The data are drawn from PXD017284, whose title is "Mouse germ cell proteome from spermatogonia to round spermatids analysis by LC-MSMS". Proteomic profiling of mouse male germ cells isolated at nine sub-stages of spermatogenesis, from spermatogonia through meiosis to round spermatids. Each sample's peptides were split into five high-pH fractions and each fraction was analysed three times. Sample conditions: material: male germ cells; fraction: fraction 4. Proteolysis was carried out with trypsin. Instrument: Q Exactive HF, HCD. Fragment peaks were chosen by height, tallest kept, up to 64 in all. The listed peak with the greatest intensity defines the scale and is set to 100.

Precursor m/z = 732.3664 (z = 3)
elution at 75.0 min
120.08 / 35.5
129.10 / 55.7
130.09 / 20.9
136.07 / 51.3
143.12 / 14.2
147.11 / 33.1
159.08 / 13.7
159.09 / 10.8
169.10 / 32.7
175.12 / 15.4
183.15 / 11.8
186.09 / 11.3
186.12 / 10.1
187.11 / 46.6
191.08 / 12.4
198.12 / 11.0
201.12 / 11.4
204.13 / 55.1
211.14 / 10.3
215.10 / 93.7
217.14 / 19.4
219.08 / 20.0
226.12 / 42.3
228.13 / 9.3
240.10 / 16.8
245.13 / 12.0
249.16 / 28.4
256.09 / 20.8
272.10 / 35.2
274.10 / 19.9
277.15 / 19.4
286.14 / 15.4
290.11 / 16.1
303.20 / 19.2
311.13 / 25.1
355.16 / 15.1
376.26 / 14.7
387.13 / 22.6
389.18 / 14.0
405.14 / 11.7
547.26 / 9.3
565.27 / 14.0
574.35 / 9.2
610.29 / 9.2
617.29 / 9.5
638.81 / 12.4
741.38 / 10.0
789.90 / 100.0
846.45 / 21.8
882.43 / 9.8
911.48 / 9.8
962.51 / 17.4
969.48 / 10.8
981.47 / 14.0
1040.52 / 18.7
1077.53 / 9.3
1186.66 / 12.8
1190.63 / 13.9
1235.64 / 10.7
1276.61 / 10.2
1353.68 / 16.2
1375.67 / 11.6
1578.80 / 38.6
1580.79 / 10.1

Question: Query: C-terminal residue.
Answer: Lysine [K].

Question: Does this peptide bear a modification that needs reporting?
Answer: Yes, deamidation on N2 and carbamidomethylation on C15.

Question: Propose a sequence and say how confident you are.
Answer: VN(deam)ASMLPQYIDRPVC(cam)FVGK
How sure: almost certain

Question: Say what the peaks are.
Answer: F immonium 120.08, y1-H2O 129.10, y1-NH3 130.09, Y immonium 136.07, y1 147.11, int(AS) 159.08, int(LP-CO) 183.15, y2-H2O 186.12, a2 187.11, int(SM-CO) 191.08, int(PQ-CO) 198.12, y2 204.13, int(LP) 211.14, b2 215.10, int(ML-CO) 217.14, int(SM) 219.08, int(PQ) 226.12, int(ML) 245.13, int(YI-CO) 249.16, int(N(deam)AS-H2O) 256.09, int(ASM-H2O) 272.10, int(N(deam)AS) 274.10, int(YI) 277.15, b3 286.14, int(ASM) 290.11, y3 303.20, b4-H2O 355.16, int(PQY) 389.18, int(N(deam)ASM) 405.14, y5 610.29, b6 617.29, y12 2+ 741.38, y13 2+ 789.90, y14 2+ 846.45, y8 962.51, y9 1077.53, y10 1190.63, y11 1353.68, y13 1578.80

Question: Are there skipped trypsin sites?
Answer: The peptide contains none.

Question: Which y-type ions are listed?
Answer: y1, y2, y3, y5, y8, y9, y10, y11, y12, y13 and y14.

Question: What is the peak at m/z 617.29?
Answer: The peak at m/z 617.29 is the ion b6, which here means the first 6 residues (VNASML), charge 1+.

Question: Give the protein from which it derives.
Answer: Replication protein A 14 kDa subunit (Rpa3, Q9CQ71), residues 12 to 30.